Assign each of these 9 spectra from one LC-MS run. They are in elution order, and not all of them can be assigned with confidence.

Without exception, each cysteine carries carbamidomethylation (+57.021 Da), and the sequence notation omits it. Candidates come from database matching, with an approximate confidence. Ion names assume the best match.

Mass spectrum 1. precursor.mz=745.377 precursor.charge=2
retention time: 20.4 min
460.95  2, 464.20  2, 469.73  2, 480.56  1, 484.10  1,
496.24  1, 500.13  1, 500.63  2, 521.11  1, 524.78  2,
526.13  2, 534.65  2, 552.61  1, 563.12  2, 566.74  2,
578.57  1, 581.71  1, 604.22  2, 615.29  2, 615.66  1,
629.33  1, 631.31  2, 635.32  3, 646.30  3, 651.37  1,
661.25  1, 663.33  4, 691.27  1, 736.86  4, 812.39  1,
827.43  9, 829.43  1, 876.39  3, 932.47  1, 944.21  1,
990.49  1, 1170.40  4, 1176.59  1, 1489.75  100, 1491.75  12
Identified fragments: 629.33: y5+; 827.43: y7+; 990.49: y8+; 663.33: b5+; 646.30: b5-NH3+; 1489.75: prec+
Possible sequences:
1) KANWYPTPEQQK [good]

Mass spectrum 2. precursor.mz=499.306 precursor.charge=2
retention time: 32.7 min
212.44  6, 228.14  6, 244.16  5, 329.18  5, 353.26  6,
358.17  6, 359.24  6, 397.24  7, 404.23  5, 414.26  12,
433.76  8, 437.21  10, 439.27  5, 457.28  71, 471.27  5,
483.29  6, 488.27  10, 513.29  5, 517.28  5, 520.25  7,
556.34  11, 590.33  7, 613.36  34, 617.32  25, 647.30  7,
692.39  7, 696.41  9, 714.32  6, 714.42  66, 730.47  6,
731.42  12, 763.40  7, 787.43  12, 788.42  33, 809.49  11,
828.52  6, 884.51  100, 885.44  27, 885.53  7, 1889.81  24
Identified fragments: 457.28: y5+; 556.34: y6+; 613.36: y7+; 714.42: y8+; 414.26: y9++; 884.51: y10+; 696.41: y8-H2O+; 809.49: y9-H2O+; 433.76: y10-H2O++; 329.18: GITG internal
Possible sequences:
1) IGITGVPGVGK [firm]

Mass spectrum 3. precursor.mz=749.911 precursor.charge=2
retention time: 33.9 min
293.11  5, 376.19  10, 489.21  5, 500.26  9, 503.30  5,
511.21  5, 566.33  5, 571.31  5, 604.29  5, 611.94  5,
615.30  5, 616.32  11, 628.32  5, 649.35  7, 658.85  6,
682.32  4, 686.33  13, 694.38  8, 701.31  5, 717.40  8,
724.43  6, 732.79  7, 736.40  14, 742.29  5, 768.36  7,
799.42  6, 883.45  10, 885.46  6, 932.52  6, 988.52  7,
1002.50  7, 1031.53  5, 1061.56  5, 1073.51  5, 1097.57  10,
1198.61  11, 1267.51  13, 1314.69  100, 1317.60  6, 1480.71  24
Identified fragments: 604.29: y6+; 988.52: y10+; 1314.69: y13+; 686.33: y7-NH3+; 799.42: y8-NH3+; 649.35: y13-NH3++
Possible sequences:
1) LAPTQATLVIDGGDK [tentative]

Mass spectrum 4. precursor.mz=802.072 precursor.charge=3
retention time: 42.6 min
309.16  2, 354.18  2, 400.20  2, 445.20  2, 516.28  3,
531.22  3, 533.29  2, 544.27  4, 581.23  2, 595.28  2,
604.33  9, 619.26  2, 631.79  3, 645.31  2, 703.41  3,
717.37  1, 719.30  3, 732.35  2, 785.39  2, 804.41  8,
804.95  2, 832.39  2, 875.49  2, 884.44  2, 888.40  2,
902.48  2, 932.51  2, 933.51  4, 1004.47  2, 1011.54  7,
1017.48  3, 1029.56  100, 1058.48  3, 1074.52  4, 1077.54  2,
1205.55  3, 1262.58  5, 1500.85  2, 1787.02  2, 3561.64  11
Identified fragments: 533.29: y5+; 604.33: y6+; 703.41: y7+; 875.49: y9+; 932.51: y10+; 1029.56: y11+; 445.20: b5+; 544.27: b6+; 645.31: b7+; 732.35: b8+; 1017.48: b11+; 1074.52: b12+; 1205.55: b13+; 1262.58: b14+; 1011.54: y11-H2O+; 785.39: b9-H2O+; 884.44: b10-H2O+
Possible sequences:
1) SVSGNVTSAVDGMGIPGATVAVEGTK [firm]

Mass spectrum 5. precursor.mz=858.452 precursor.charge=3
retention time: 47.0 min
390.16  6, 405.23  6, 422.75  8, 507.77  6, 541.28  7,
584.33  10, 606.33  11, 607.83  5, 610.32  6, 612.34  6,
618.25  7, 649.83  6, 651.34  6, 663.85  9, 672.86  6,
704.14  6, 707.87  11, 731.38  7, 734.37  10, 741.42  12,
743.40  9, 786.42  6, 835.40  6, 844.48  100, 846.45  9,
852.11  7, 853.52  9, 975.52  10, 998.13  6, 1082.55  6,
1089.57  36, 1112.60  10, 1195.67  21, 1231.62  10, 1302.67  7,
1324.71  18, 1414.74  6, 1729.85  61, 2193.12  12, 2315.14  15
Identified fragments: 844.48: y8+; 422.75: y8++; 975.52: y9+; 1089.57: y10+; 1231.62: y12+; 731.38: y14++; 584.33: b5+; 853.52: b8+; 1112.60: b10+; 1729.85: b16+; 2315.14: y22-NH3+; 1195.67: b11-H2O+; 1324.71: b12-H2O+; 734.37: b14-NH3++
Possible sequences:
1) KLIDNGVLCVTEAANMPSTLDAIK [good]

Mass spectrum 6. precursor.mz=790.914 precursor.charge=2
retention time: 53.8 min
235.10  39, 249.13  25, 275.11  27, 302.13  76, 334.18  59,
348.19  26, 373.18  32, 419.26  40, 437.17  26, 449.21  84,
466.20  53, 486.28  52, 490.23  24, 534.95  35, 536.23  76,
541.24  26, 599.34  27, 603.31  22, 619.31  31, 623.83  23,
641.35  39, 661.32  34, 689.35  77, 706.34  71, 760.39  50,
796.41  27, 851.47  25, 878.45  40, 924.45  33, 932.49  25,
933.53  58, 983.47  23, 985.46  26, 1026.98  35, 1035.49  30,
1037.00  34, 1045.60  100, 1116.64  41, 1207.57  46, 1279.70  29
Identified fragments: 932.49: y8+; 1045.60: y9+; 1116.64: y10+; 1279.70: y11+; 302.13: b3+; 536.23: b5+; 706.34: b7+; 334.18: VYA internal; 348.19: YAL internal
Possible sequences:
1) SDVYALGEFLEIPK [good]

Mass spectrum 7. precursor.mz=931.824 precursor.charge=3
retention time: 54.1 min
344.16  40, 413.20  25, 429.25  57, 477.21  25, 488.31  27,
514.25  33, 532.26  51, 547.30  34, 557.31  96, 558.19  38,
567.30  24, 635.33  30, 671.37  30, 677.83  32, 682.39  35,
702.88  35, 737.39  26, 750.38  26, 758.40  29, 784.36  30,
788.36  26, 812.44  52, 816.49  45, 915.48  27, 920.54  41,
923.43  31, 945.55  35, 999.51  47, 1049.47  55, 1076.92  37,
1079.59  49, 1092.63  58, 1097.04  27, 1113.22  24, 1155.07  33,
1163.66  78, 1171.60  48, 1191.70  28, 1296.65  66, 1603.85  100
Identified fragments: 488.31: y4+; 816.49: y7+; 429.25: b4+; 557.31: b6+; 1171.60: b12+
Possible sequences:
1) AFPIGAGQTISQPYTVAFQSQLLEVK [tentative]

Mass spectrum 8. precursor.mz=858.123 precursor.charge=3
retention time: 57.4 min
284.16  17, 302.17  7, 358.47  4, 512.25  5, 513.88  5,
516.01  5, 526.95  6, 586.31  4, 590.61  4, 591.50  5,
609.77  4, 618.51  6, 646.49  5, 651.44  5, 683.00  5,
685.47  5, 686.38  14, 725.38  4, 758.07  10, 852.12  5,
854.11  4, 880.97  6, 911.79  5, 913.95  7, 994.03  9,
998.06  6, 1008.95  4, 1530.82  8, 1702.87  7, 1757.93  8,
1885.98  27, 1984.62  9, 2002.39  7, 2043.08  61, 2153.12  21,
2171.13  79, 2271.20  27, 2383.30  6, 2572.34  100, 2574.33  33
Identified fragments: 1530.82: y14+; 1757.93: y16+; 2043.08: y19+; 2271.20: y21+; 302.17: b3+; 686.38: b7+; 284.16: b3-H2O+; 852.12: prec-H2O+++; 2572.34: prec+
Possible sequences:
1) TSLVEGVENILNLQAKLESDASNK [tentative]

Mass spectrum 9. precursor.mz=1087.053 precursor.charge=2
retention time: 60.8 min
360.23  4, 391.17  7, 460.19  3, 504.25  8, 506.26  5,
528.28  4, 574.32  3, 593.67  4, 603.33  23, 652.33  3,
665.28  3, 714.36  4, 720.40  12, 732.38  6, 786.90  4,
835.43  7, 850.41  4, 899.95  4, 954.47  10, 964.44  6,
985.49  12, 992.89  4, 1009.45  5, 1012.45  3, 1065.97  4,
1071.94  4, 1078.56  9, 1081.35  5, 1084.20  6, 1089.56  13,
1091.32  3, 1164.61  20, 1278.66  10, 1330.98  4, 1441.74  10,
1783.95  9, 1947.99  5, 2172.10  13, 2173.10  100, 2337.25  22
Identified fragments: 506.26: y4+; 720.40: y6+; 1164.61: y10+; 1278.66: y11+; 1441.74: y12+; 835.43: y14++; 504.25: b4+; 603.33: b5+; 732.38: b6+; 714.36: b6-H2O+; 1078.56: prec-NH3++; 2173.10: prec+; 528.28: WLVE internal
Possible sequences:
1) FGWLVEYNPLAYTIETTR [good]

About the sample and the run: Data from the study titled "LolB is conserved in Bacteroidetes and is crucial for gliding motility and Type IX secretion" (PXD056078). The material is from Flavobacterium johnsoniae. The enzyme used for digestion was trypsin. Mass spectrometer used: timsTOF Pro.